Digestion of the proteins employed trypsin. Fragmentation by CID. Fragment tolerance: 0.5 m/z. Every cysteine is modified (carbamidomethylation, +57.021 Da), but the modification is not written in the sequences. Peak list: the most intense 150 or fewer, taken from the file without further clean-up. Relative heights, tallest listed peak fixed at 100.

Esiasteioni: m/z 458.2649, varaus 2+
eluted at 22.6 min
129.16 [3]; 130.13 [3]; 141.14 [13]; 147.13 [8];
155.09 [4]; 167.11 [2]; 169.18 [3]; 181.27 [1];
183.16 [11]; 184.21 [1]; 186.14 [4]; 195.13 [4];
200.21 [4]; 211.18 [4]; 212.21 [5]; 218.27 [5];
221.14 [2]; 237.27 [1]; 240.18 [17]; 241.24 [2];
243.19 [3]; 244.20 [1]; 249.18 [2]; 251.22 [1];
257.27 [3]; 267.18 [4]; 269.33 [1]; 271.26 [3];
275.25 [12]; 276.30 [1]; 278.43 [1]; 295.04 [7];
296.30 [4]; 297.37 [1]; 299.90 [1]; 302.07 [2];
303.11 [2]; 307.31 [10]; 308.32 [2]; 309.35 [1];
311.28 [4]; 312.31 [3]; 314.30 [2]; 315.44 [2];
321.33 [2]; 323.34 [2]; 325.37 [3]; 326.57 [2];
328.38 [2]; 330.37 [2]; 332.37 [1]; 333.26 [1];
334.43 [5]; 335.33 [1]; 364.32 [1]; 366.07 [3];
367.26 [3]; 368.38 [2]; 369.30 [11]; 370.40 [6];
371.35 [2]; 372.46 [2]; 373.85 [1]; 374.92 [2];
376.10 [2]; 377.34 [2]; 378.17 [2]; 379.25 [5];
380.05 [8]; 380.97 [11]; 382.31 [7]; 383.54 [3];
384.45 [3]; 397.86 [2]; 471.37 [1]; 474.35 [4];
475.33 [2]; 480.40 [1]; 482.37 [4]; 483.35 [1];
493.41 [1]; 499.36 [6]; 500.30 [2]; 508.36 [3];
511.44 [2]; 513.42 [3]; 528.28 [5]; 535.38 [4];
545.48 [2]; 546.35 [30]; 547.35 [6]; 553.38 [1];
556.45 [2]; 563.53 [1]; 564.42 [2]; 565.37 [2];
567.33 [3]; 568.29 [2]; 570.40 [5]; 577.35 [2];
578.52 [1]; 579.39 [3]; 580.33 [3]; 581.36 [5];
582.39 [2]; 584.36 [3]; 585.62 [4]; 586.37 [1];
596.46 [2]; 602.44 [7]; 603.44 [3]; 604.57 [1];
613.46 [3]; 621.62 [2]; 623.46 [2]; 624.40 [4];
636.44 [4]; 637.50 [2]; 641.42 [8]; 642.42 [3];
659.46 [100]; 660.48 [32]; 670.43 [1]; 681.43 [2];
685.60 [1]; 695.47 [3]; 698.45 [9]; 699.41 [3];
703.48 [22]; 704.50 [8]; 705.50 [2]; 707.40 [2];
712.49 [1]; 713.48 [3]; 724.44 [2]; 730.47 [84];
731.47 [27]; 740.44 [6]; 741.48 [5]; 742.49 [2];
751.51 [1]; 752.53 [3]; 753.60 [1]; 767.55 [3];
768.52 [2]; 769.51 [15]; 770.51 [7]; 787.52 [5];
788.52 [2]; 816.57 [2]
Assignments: y6 (659.46), y6 M+1 (660.48), y5 (546.35), b2-NH3 (240.18), b7 (769.51), y1 (147.13), y6-H2O (641.42), y5 M+1 (547.35), b4 (499.36), y7 (787.52), b5-NH3 (581.36), b4-NH3 (482.37), y2-H2O (186.14), b2 (257.27), y1-H2O (129.16), b6-NH3 (695.47), y7 M+1 (788.52), b5-NH3 M+1 (582.39), b4 M+1 (500.30), b4-NH3 M+1 (483.35)
Best candidate: KQIEVNGK
ID confidence: 45%
Not ruled out: QKIEEIR, probability 25%; other, probability 30%
Observed mass: 914.515 Da